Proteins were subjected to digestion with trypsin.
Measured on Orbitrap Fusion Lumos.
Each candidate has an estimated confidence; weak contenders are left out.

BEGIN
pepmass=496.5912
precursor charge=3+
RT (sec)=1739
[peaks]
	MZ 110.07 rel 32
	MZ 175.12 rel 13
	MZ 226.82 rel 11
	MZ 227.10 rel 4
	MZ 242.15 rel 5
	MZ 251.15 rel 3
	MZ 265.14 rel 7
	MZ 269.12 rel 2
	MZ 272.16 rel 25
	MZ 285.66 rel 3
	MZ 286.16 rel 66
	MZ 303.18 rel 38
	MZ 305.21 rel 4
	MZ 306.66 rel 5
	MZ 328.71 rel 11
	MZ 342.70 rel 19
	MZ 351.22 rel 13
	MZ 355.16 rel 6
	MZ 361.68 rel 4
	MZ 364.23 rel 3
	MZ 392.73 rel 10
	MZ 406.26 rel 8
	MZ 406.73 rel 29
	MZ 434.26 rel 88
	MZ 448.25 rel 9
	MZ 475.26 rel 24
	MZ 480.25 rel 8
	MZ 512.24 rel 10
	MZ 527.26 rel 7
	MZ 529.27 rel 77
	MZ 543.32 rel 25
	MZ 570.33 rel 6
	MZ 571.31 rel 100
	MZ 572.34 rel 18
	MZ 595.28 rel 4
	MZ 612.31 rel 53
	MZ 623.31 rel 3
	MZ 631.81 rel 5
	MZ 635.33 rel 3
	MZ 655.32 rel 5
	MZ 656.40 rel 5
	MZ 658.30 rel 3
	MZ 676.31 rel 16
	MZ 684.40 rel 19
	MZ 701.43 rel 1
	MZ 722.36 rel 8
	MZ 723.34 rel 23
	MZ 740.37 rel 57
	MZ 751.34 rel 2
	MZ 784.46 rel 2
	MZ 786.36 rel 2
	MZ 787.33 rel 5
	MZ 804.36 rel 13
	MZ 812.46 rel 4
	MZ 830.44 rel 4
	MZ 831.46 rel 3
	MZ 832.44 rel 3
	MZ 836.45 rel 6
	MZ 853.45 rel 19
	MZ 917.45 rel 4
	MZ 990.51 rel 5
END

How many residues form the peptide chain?
The peptide is 9 residues long.

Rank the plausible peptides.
{"[TMTpro]-EHLQM[Oxidation]PEQR": 0.99}

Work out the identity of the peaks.
571.31: b2
434.26: b1
529.27: y4
286.16: b2^2
740.37: y6-CH4SO
612.31: y5-CH4SO
303.18: y2
110.07: H immonium
406.73: b4^2
543.32: a2
475.26: parent-CH4SO^3
853.45: y7-CH4SO
684.40: b3
342.70: b3^2
676.31: y5
175.12: y1
804.36: y6
512.24: y4-NH3
480.25: b5^2
406.26: a1
265.14: y4^2
355.16: int PEQ
990.51: y8-CH4SO
242.15: int LQ
656.40: a3
787.33: y6-NH3
812.46: b4
305.21: cleaved tag
227.10: int PE
917.45: y7
658.30: y5-H2O
251.15: int HL
784.46: a4
786.36: y6-H2O